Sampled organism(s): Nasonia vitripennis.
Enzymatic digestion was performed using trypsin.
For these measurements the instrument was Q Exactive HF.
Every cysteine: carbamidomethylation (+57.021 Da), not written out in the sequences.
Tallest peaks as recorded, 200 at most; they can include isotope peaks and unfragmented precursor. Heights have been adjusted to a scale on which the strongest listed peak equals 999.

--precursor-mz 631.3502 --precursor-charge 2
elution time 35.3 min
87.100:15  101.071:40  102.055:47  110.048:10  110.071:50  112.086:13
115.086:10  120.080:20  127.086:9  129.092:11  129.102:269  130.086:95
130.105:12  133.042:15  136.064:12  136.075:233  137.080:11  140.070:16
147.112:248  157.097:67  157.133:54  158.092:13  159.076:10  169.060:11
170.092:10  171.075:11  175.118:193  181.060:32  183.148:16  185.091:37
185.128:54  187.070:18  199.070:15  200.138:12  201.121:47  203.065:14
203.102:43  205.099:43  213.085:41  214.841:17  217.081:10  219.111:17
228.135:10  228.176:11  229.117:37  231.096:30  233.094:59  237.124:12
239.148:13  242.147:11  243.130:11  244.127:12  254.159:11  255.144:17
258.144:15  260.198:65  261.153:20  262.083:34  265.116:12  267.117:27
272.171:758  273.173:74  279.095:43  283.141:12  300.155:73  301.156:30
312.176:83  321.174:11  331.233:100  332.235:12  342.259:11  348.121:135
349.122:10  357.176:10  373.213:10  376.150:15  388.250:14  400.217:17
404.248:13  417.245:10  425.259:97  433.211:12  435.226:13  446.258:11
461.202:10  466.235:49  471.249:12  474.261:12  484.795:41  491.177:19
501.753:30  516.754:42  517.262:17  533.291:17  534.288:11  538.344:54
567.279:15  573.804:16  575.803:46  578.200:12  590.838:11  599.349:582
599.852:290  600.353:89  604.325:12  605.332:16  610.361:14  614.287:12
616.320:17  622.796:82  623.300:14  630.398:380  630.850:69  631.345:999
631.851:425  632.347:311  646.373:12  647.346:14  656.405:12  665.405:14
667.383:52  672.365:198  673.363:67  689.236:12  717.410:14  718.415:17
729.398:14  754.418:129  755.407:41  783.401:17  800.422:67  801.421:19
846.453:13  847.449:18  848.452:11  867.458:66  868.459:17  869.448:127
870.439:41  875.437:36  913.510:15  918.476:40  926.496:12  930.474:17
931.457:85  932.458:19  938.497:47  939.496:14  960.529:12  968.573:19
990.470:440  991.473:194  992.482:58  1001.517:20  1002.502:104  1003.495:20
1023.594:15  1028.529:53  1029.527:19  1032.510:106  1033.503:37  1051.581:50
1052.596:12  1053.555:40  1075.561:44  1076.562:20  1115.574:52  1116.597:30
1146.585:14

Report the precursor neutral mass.
1260.686 Da, obtained as 2 × (m/z − 1.00728).

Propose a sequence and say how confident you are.
VRM[Oxidation]NVLSDALK - 0.99

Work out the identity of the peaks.
y1 at 147.112; y2 at 260.198; y3 at 331.233; y4 at 446.258; y5 at 533.291; y6 at 646.373; b5 at 616.320; b6 at 729.398; b8 at 931.457; b8++ at 466.235; b9 at 1002.502; b9++ at 501.753; b10 at 1115.574; y1-H2O at 129.102; y1-NH3 at 130.086; y5-H2O++ at 258.144; b2-NH3 at 239.148; b5-NH3++ at 300.155; b6-CH4SO at 665.405; b8-CH4SO at 867.458; b9-CH4SO at 938.497; b10-CH4SO at 1051.581; p-CH4SO++ at 599.349; p++ at 631.345; imm. R-NH3 at 112.086; y1-H2O 13C at 130.105; y3 13C at 332.235; p-CH4SO++ 13C at 599.852; p-CH4SO++ 13C2 at 600.353; p++ 13C at 631.851; b8-CH4SO 13C at 868.459; b8 13C at 932.458; b9-CH4SO 13C at 939.496
Probable co-eluting peptide: IADLELAEKEK (2+, m/z 629.85): b2 at 185.128; y3 at 404.248; y5 at 604.325; y6 at 717.410; y7 at 846.453